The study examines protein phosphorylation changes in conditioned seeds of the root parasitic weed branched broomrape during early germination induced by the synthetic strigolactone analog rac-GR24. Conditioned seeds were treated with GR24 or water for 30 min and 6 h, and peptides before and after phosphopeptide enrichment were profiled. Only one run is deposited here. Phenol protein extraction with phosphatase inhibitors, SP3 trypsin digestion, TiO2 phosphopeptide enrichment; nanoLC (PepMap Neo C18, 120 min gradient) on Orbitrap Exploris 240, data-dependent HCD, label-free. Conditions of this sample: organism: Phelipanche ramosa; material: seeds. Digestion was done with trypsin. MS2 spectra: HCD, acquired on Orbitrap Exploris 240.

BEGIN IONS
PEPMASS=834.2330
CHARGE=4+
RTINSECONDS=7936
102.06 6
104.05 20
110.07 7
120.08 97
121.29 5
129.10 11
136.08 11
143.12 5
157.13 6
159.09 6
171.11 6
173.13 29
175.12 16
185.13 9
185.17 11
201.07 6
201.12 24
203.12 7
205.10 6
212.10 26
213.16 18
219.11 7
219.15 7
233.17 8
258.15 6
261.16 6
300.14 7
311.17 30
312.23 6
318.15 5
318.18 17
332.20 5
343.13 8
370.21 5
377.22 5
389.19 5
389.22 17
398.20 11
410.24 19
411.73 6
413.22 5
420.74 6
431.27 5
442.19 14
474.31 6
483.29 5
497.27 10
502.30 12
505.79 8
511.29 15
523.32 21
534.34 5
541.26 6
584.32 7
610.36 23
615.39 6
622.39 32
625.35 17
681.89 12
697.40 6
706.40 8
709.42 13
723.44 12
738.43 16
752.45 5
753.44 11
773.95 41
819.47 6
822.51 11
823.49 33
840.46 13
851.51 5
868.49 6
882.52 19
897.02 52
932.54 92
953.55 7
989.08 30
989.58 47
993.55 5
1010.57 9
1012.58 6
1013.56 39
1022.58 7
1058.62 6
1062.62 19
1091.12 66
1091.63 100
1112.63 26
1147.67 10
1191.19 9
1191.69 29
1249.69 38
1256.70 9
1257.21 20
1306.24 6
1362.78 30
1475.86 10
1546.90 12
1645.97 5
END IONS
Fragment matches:
175.12 → y1+
584.32 → y4+
697.40 → y5+
882.52 → y7+
1013.56 → y8+
1112.63 → y9+
1249.69 → y10+
625.35 → y10++
1362.78 → y11+
681.89 → y11++
1475.86 → y12+
738.43 → y12++
1546.90 → y13+
773.95 → y13++
1645.97 → y14+
823.49 → y14++
897.02 → y15++
932.54 → y16++
989.08 → y17++
1062.62 → y18++
1091.12 → y19++
1147.67 → y20++
1191.19 → y21++
1256.70 → y22++
1306.24 → y23++
201.12 → b2+
511.29 → b5+
610.36 → b6+
723.44 → b7+
822.51 → b8+
953.55 → b9+
1022.58 → b10-H2O+
173.13 → a2+
483.29 → a5+
143.12 → internal-IG-CO
157.13 → internal-IA-CO
171.11 → internal-IG
185.13 → internal-IA
185.17 → internal-VL-CO
205.10 → internal-GF
212.10 → internal-PN
213.16 → internal-VL
219.11 → internal-AF
233.17 → internal-FI-CO
258.15 → internal-SIG
261.16 → internal-FI
300.14 → internal-VMS-H2O
311.17 → internal-PNV
312.23 → internal-VVL
318.15 → internal-VMS
318.18 → internal-IGF
332.20 → internal-FIA
389.19 → internal-MSIG
389.22 → internal-GFIA
398.20 → internal-SPNV
410.24 → internal-PNVV
431.27 → internal-IGFI
523.32 → internal-PNVVL
622.39 → internal-PNVVLV
104.05 → immonium M
110.07 → immonium H
120.08 → immonium F
136.08 → immonium Y
989.58 → y17++ 13C
1091.63 → y19++ 13C
1257.21 → y22++ 13C
What it could be:
1. ISPNVVLVMSIGFIAFVAILHVMGKLYFVR (99%)
Formula: C161H257N37O35S2 | Theoretical neutral mass: 3332.8909 Da | Error: +3.6 ppm | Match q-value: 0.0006